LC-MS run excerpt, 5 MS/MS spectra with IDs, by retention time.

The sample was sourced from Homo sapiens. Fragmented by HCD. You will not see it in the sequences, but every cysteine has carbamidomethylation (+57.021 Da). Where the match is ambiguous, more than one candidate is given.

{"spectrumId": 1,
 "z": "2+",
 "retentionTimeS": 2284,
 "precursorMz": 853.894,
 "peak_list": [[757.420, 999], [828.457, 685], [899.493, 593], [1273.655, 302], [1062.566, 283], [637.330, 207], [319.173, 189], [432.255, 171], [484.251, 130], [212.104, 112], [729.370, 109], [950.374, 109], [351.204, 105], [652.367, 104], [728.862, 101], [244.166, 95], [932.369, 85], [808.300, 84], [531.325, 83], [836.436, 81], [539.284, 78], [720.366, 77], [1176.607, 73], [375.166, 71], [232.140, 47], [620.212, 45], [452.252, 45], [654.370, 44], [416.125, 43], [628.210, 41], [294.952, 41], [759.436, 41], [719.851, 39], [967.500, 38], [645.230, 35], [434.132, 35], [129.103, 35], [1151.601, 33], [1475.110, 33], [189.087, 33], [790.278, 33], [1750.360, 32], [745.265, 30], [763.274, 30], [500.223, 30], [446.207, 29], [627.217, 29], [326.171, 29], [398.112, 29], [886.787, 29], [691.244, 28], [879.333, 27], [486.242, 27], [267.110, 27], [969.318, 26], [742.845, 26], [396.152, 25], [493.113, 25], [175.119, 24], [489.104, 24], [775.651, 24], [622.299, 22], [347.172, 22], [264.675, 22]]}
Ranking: {"[Acetyl]-SCGSPNYAAPEVISGR": 0.99}
Peak identities: 175.119 y1; 232.140 y2; 319.173 y3; 432.255 y4; 531.325 y5; 757.420 y7; 828.457 y8; 899.493 y9; 1062.566 y10; 1176.607 y11; 1273.655 y12; 637.330 y12²⁺; 434.132 b4; 645.230 b6; 808.300 b7; 879.333 b8; 950.374 b9; 416.125 b4-H2O; 627.217 b6-H2O; 628.210 b6-NH3; 790.278 b7-H2O; 932.369 b9-H2O; 212.104 internal PN; 326.171 internal PEV; 375.166 internal PNY; 446.207 internal PNYA

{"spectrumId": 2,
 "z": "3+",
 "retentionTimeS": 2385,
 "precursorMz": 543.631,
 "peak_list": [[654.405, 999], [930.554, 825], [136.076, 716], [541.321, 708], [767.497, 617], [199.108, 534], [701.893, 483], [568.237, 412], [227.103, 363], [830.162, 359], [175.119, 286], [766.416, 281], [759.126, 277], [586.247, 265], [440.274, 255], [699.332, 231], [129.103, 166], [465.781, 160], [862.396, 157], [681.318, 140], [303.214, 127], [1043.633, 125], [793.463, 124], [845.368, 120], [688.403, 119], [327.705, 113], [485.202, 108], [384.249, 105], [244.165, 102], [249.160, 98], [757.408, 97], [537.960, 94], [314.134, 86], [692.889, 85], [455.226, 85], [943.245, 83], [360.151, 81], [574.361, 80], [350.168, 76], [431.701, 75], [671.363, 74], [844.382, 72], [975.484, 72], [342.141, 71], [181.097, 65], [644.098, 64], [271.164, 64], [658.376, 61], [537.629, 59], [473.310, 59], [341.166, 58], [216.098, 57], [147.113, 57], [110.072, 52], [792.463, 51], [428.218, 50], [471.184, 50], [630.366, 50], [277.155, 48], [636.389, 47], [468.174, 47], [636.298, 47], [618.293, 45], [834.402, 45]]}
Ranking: {"PESGNTLYILTHKR": 0.99}
Peak identities: 175.119 y1; 303.214 y2; 440.274 y3; 541.321 y4; 271.164 y4²⁺; 654.405 y5; 327.705 y5²⁺; 767.497 y6; 384.249 y6²⁺; 930.554 y7; 465.781 y7²⁺; 1043.633 y8; 658.376 y11²⁺; 701.893 y12²⁺; 766.416 y13²⁺; 227.103 b2; 314.134 b3; 485.202 b5; 586.247 b6; 699.332 b7; 862.396 b8; 975.484 b9; 636.389 y5-H2O; 692.889 y12-H2O²⁺; 757.408 y13-H2O²⁺; 468.174 b5-NH3; 568.237 b6-H2O; 681.318 b7-H2O; 844.382 b8-H2O; 845.368 b8-NH3; 199.108 a2; 834.402 a8; 537.629 p-H2O³⁺; 537.960 p-NH3³⁺; 216.098 internal NT; 249.160 internal LY-CO; 277.155 internal LY; 360.151 internal SGNT; 110.072 Imm-H; 136.076 Imm-Y

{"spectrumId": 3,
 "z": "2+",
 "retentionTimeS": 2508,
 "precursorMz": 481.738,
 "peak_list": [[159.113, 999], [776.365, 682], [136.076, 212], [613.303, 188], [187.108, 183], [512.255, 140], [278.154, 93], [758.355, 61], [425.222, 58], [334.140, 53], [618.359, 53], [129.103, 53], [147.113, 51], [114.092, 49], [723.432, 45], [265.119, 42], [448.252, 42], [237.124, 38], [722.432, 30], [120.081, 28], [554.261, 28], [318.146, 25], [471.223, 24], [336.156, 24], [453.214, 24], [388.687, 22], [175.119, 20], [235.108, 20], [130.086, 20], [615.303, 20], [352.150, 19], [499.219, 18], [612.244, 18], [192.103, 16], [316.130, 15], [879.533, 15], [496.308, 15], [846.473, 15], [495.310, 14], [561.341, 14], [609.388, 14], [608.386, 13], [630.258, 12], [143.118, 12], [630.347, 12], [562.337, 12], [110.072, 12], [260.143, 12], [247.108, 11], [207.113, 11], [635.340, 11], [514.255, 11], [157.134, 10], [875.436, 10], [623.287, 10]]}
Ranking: {"SVYTSFMK": 0.99}
Peak identities: 147.113 y1; 278.154 y2; 425.222 y3; 512.255 y4; 613.303 y5; 776.365 y6; 388.687 y6²⁺; 875.436 y7; 187.108 b2; 129.103 y1-H2O; 130.086 y1-NH3; 260.143 y2-H2O; 758.355 y6-H2O; 159.113 a2; 207.113 internal SF-CO; 235.108 internal SF; 237.124 internal YT-CO; 247.108 internal YT-H2O; 265.119 internal YT; 318.146 internal TSF-H2O; 334.140 internal YTS-H2O; 336.156 internal TSF; 352.150 internal YTS; 499.219 internal YTSF; 120.081 Imm-F; 136.076 Imm-Y

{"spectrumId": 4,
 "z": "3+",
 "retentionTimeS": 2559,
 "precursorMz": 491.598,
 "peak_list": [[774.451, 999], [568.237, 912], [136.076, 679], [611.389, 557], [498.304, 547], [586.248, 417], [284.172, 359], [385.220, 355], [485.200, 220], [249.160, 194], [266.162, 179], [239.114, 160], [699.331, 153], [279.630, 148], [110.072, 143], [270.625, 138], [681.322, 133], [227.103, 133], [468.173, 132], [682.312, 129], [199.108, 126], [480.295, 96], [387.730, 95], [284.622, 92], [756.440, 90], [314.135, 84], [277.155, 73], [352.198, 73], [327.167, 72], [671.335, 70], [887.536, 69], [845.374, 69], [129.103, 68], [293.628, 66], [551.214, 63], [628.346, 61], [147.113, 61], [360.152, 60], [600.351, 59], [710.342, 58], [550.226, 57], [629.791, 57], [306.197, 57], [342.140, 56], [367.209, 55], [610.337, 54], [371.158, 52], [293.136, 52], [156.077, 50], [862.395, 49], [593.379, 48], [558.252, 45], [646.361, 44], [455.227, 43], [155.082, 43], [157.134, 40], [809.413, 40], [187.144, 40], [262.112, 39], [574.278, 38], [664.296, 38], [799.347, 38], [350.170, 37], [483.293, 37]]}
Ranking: {"PESGNTLYILTHK": 0.99}
Peak identities: 147.113 y1; 284.172 y2; 385.220 y3; 498.304 y4; 611.389 y5; 306.197 y5²⁺; 774.451 y6; 387.730 y6²⁺; 887.536 y7; 227.103 b2; 314.135 b3; 371.158 b4; 485.200 b5; 586.248 b6; 699.331 b7; 862.395 b8; 129.103 y1-H2O; 266.162 y2-H2O; 367.209 y3-H2O; 480.295 y4-H2O; 593.379 y5-H2O; 756.440 y6-H2O; 468.173 b5-NH3; 568.237 b6-H2O; 681.322 b7-H2O; 682.312 b7-NH3; 845.374 b8-NH3; 199.108 a2; 558.252 a6; 671.335 a7; 239.114 internal TH; 249.160 internal LY-CO; 277.155 internal LY; 352.198 internal LTH; 360.152 internal SGNT; 110.072 Imm-H; 136.076 Imm-Y

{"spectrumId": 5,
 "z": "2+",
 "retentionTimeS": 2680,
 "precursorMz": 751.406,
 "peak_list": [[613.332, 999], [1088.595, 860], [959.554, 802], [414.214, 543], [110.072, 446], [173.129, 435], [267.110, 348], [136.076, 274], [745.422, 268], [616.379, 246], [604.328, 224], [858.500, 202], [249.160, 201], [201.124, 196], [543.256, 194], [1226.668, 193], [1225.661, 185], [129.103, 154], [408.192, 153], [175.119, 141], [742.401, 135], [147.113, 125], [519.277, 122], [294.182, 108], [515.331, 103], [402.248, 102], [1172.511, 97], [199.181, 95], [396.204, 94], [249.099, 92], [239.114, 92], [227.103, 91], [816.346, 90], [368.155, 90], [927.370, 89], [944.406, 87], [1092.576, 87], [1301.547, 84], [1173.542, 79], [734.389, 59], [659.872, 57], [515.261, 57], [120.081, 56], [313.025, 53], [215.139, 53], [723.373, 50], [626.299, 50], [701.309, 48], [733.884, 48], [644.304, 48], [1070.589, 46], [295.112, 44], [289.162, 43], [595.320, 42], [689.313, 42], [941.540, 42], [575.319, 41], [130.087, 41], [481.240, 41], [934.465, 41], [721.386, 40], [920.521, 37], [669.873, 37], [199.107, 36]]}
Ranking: {"YLHETLETIINR": 0.99}
Peak identities: 175.119 y1; 289.162 y2; 402.248 y3; 515.331 y4; 616.379 y5; 745.422 y6; 858.500 y7; 959.554 y8; 1088.595 y9; 1225.661 y10; 613.332 y10²⁺; 669.873 y11²⁺; 414.214 b3; 543.256 b4; 644.304 b5; 941.540 y8-H2O; 1070.589 y9-H2O; 604.328 y10-H2O²⁺; 396.204 b3-H2O; 626.299 b5-H2O; 249.160 a2; 515.261 a4; 742.401 p-H2O²⁺; 215.139 internal TL; 239.114 internal HE-CO; 249.099 internal HE-H2O; 267.110 internal HE; 368.155 internal HET; 481.240 internal LHET; 110.072 Imm-H; 136.076 Imm-Y; 1226.668 y10+i